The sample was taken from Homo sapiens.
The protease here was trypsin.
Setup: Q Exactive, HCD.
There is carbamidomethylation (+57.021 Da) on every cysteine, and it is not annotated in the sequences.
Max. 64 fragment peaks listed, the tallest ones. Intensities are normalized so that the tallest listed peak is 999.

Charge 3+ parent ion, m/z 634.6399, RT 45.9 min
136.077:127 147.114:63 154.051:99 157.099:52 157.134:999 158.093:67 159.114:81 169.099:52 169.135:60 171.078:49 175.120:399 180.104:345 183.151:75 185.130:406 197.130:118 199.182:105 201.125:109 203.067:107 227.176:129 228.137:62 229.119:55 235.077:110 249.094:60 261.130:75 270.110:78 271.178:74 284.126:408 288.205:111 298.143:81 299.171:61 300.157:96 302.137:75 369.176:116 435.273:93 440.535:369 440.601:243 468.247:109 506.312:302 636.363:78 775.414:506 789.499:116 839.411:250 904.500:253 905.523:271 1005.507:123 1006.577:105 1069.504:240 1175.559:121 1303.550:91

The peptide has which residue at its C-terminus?
Residue: arginine (R).

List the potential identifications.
{"ALDSVISM[Oxidation]TEGM[Oxidation]EAFLR": "confident, 99%"}

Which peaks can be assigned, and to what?
a2 at 157.13 | y1-NH3 at 158.09 | y1 at 175.12 | b2 at 185.13 | internal-IS at 201.13 | internal-DS at 203.07 | internal-LD at 229.12 | internal-SM[Oxidation] at 235.08 | internal-M[Oxidation]T at 249.09 | y2-NH3 at 271.18 | internal-DSV-H2O at 284.13 | y2 at 288.21 | b3 at 300.16 | internal-DSV at 302.14 | b4-H2O at 369.18 | y3 at 435.27 | b5-H2O at 468.25 | y4 at 506.31 | y7-CH4SO at 775.41 | y7 at 839.41 | y9-CH4SO at 1005.51 | y9 at 1069.50

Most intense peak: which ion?
The peak at m/z 157.134 comes from a2, that is, the first 2 residues (AL), charge 1+, minus CO.

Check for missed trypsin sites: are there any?
Missed sites: 0.

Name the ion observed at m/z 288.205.
The peak at m/z 288.205 is assigned to y2, which represents the last 2 residues (LR), charge 1+.